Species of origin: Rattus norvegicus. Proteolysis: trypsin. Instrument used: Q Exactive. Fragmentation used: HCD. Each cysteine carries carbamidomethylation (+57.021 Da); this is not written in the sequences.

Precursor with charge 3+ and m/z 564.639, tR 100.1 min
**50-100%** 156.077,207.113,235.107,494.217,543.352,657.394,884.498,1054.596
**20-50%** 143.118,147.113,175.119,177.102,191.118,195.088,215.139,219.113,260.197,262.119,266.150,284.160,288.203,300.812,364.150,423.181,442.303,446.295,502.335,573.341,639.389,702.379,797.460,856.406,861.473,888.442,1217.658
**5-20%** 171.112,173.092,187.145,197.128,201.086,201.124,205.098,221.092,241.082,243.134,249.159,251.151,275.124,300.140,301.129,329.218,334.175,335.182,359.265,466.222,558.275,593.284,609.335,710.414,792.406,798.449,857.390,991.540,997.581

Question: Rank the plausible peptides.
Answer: KVTLMEEGFNPSVIK 99%

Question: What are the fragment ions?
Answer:
m/z 543.352: y5
m/z 657.394: y6
m/z 147.113: y1
m/z 215.139: y4-NH3²⁺
m/z 861.473: y8
m/z 284.160: int. PSV
m/z 888.442: b8
m/z 573.341: b5
m/z 442.303: b4
m/z 639.389: y6-H2O
m/z 260.197: y2
m/z 702.379: b6
m/z 446.295: y4
m/z 266.150: int. PSV-H2O
m/z 329.218: b3
m/z 359.265: y3
Probably mixed in: YAEIYGISSAHTLLR (3+, m/z 565.30): y1 175.119, b2 235.107, y2 288.203, b3 364.150, y4 502.335, y7 797.460, y8 884.498, y9 997.581, y10 1054.596, y11 1217.658